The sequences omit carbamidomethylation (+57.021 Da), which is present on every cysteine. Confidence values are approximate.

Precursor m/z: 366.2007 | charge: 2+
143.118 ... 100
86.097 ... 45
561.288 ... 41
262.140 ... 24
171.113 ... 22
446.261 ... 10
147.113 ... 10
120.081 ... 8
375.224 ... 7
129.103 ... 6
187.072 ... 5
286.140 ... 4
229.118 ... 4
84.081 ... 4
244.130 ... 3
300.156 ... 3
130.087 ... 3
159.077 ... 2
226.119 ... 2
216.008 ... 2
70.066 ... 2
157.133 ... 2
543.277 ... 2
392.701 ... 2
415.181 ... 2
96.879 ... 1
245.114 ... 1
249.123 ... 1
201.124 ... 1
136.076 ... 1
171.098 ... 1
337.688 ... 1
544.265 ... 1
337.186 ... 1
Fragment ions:
  84.08 imm K-NH3
  86.10 imm L/I
  129.10 y1-H2O
  130.09 y1-NH3
  143.12 a2
  147.11 y1
  159.08 int DA-CO
  171.11 b2
  187.07 int DA
  201.12 int LD-CO
  229.12 int LD
  244.13 y2-H2O
  245.11 y2-NH3
  262.14 y2
  286.14 b3
  300.16 int LDA
  337.69 y6^2+
  375.22 y3
  415.18 int DAID
  446.26 y4
  543.28 y5-H2O
  544.27 y5-NH3
  561.29 y5
Best hit: GLDAIDK [high, 99%]
Calculated monoisotopic mass: 730.3861 Da | Cleavages seen: 6 of 6 | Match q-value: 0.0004

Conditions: organism=Saccharomyces cerevisiae. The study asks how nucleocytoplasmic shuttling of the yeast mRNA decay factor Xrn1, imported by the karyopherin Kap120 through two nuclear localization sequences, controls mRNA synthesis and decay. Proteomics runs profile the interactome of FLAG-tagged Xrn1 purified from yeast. Sample details: treatment: anti-FLAG pull-down (bait Xrn1-FLAG); extract: SDS-PAGE in-gel tryptic digest. Digestion was done with trypsin. The fragmentation method was HCD, and the measurements were made on Q Exactive.